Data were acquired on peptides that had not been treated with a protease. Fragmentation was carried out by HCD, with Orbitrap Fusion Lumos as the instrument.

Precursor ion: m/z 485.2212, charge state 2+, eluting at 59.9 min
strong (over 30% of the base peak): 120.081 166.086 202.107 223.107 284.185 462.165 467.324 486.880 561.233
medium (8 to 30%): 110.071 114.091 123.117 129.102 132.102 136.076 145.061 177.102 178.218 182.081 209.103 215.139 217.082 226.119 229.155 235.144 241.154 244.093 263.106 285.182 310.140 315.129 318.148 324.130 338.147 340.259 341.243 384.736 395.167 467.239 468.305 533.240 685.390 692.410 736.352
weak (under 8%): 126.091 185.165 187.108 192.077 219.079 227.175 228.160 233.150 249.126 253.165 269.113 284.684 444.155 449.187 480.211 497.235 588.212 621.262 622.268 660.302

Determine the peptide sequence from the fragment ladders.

Precursor (2+) at m/z 485.2212: neutral mass 968.428 Da.

y ladder (C-terminus first), start = water + proton (19.018):
y1 166.086: +147.068 = F
y2 223.107: +57.021 = G
y3 310.140: +87.033 = S
Between the last y ion and the whole peptide (MH+): 659.30 = an unread stretch

b ladder as read from the N-terminus, with a proton (1.007) as the base:
b2 244.093: +243.086 = a gap, perhaps D + Q, or E + N, or G + W
b3 315.129: +71.036 = A
b4 462.165: +147.036 = M(+15.99)
b5 561.233: +99.068 = V
b6 660.302: +99.069 = V
Last b ion to whole peptide (MH+, less water): 291.12 = a gap, perhaps Q + Y

Sequence with mass gaps: {243.086}AM[+15.9949]VVSGF.

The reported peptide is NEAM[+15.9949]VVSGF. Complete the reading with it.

243.086: NE, 243.086 by calculation
The peptide's calculated mass is 968.427 Da.

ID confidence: very strong
Fragment annotation: 120.081 -> imm. F, 166.086 -> y1, 223.107 -> y2, 244.093 -> b2, 310.140 -> y3, 315.129 -> b3, 318.148 -> int. AM[+15.9949]V, 444.155 -> b4-H2O, 462.165 -> b4, 497.235 -> b5-CH4SO, 533.240 -> a5, 561.233 -> b5, 660.302 -> b6